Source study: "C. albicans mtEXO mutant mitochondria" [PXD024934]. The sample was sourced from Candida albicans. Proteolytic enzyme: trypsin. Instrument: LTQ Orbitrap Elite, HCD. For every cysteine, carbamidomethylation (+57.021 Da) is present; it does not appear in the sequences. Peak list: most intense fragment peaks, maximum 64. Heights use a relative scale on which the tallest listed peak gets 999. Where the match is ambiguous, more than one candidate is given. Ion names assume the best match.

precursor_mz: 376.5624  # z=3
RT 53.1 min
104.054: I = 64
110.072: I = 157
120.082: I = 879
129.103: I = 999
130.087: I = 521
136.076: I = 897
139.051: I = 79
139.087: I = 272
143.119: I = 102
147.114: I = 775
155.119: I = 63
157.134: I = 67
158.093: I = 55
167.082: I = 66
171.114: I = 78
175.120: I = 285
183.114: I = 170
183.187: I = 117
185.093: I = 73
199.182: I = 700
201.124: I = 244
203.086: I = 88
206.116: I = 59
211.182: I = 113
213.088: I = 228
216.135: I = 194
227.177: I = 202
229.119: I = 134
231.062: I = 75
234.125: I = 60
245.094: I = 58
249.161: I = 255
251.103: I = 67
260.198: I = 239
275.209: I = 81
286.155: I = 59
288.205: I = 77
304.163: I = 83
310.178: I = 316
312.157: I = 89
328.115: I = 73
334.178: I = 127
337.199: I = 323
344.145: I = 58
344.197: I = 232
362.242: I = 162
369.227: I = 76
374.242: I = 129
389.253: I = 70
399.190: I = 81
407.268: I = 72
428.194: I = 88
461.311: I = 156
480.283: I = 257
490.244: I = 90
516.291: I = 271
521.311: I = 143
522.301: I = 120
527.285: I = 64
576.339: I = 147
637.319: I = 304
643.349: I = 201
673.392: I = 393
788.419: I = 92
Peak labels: 147.114 -> y1 +K; 275.209 -> y2 +K; 362.242 -> y3 +S; 461.311 -> y4 +V; 576.339 -> y5 +D; 673.392 -> y6 +P; 337.199 -> y6 2+; 788.419 -> y7 +D; 227.177 -> b2 +LL; 129.103 -> y1-H2O; 130.087 -> y1-NH3; 199.182 -> a2; 312.157 -> internal PDV; 328.115 -> internal DPD; 399.190 -> internal PDVS; 527.285 -> internal PDVSK
Call: LLLDPDVSKK
Confidence in the match: 0.99
Formula: C51H90N12O16
Monoisotopic mass: 1126.6598 Da
Precursor mass error: +5.0 ppm
Matched intensity: 38%
Backbone bonds with an ion: 8 of 9
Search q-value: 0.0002
Species: Candida albicans